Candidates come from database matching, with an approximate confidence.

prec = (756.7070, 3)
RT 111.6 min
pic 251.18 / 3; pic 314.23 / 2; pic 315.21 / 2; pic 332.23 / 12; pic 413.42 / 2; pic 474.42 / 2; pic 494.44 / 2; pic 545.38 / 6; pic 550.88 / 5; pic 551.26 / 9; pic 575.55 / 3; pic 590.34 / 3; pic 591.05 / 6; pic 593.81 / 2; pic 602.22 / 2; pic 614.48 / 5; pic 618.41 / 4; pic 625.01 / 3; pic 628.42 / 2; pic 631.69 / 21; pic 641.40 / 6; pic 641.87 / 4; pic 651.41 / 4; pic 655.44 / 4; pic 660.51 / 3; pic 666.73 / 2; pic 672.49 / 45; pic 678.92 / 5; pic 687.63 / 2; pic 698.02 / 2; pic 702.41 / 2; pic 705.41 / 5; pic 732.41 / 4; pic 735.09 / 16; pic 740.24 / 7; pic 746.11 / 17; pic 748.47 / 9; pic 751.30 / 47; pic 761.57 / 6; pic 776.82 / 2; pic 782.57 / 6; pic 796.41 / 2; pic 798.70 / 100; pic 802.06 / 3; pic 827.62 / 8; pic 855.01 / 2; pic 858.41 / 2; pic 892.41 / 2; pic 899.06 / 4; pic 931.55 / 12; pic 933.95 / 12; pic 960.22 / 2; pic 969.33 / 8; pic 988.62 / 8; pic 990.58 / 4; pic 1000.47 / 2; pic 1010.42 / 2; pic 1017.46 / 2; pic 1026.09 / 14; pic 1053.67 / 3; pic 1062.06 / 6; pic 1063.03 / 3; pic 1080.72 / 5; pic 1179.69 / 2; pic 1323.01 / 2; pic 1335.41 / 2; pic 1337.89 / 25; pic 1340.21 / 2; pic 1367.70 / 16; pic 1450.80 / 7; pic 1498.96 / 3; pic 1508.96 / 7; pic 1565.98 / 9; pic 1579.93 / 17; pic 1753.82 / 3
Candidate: IHQTADMVVLATGMQPTAANAK, confident, 99%
Modifications: none | Elemental formula: C96H162N28O31S2 | Calculated mass: 2267.1402 Da | Mass error: -18.1 ppm | Matched intensity: 55% | Backbone bonds with an ion: 13 of 21
Assignments:
- b2, 251.18
- y3-H2O, 314.23
- y3-NH3, 315.21
- y3, 332.23
- y5, 474.42
- y11++, 545.38
- b5, 551.26
- y6, 575.55
- b11++, 590.34
- y13-H2O++, 628.42
- y7-NH3, 655.44
- b13-H2O++, 660.51
- y7, 672.49
- b14++, 735.09
- y8-H2O, 782.57
- b15++, 798.70
- y16++, 802.06
- y9, 931.55
- b18++, 933.95
- b19++, 969.33
- y10, 988.62
- b20++, 1026.09
- a10, 1080.72
- b11, 1179.69
- b13, 1337.89
- b14-H2O, 1450.80
- b15-NH3, 1579.93

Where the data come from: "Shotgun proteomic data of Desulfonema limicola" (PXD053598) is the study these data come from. The sample is from Desulfonema limicola str. Jadebusen. Sample conditions: strain: Jadebusen; material: cells; extract: whole-cell urea/thiourea lysate, tryptic in-solution digest (shotgun). Proteolysis: trypsin. The instrument was Bruker Daltonics amaZon series. The fragment scans are low resolution (about ±0.5 m/z).